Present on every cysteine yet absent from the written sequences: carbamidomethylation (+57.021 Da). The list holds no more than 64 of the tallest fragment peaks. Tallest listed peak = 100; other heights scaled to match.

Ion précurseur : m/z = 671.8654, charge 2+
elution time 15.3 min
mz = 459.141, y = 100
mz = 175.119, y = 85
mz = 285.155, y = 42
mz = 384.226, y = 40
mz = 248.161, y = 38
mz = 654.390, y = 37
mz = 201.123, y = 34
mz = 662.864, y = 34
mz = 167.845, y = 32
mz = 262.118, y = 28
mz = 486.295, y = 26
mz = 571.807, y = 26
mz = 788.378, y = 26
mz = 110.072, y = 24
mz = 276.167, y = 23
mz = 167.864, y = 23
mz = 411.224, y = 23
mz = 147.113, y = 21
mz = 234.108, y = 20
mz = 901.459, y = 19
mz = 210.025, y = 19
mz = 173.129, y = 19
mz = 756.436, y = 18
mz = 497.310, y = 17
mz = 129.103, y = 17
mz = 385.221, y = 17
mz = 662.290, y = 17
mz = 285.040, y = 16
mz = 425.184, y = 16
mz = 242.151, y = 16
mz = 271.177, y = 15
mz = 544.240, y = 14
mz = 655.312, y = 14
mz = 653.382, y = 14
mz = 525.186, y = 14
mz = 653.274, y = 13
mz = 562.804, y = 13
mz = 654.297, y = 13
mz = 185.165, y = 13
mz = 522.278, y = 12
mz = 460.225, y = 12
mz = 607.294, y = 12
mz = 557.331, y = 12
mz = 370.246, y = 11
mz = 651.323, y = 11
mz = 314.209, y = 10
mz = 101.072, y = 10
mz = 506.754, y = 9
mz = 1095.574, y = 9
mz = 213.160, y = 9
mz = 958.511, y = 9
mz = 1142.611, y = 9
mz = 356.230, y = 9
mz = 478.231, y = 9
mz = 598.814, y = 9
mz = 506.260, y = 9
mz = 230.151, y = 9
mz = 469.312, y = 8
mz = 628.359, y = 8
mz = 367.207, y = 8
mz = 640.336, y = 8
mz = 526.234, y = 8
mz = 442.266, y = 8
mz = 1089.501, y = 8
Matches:
#1 SLLQLHEHHTK (firm)
PTMs: none
Molecular formula: C59H95N19O17
Calculated monoisotopic mass: 1341.7153 Da
Share of listed intensity explained: 33%
Cleavages seen: 9 of 10
Protein: Coiled-coil domain-containing protein 141 (CCDC141, Q6ZP82)
Species: Homo sapiens
Fragment annotation: {"101.072": "imm. Q", "110.072": "imm. H", "129.103": "y1-H2O", "147.113": "y1", "173.129": "a2", "201.123": "b2", "230.151": "y2-H2O", "248.161": "y2", "314.209": "b3", "367.207": "y3-H2O", "385.221": "y3", "442.266": "b4", "506.260": "y8-H2O++", "506.754": "y8-NH3++", "522.278": "y4", "562.804": "y9-H2O++", "571.807": "y9++", "598.814": "b10++", "651.323": "y5", "662.864": "prec-H2O++", "788.378": "y6", "901.459": "y7", "958.511": "b8", "1095.574": "b9", "1142.611": "y9"}

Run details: This one is from Homo sapiens. Sample conditions: run type: pooled QC; method: Q Exactive HF-X, label-free data-dependent acquisition, unfractionated. The enzyme used for digestion was trypsin. Fragmentation = HCD.